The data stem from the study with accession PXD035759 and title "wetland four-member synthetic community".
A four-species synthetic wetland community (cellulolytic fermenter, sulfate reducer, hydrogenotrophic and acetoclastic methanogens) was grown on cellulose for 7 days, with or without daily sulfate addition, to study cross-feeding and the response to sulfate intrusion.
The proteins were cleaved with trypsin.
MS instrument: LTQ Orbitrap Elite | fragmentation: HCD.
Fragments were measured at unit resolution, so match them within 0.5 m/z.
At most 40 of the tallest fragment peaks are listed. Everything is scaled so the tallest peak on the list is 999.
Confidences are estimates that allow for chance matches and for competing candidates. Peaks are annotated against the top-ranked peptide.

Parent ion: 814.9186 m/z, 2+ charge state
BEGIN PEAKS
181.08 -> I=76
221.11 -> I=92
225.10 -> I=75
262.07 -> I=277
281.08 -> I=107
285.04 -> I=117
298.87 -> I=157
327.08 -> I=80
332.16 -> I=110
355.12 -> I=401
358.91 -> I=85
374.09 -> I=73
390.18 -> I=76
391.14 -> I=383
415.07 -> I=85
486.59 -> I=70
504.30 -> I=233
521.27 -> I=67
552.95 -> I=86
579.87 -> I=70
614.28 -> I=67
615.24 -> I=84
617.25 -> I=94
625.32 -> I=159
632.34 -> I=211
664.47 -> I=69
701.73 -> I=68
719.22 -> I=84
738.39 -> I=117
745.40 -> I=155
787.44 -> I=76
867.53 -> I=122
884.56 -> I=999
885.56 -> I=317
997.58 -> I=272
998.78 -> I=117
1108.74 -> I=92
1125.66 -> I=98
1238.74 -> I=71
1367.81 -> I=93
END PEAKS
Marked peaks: {"b2": 262.07, "b3-17": 374.09, "b3": 391.14, "b4": 504.30, "b5-18": 614.28, "b5-17": 615.24, "y5": 617.25, "b5": 632.34, "b6": 745.40, "y7": 787.44, "y8-17": 867.53, "y8": 884.56, "y8 13C": 885.56, "y9": 997.58, "y10": 1125.66, "y11": 1238.74, "y12": 1367.81}
Peptide candidates:
1. NM(+15.99)ELQIPGINNEIK 99%
Modified residues: oxidation on M2; Chemical formula: C69H117N19O24S; Theoretical neutral mass: 1627.8240 Da; Explained intensity: 60%; Bond coverage: 7 of 13; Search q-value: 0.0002; Measured neutral mass: 1627.823 Da; Order taken from the database: N1-M2, G8-I9, N10-K14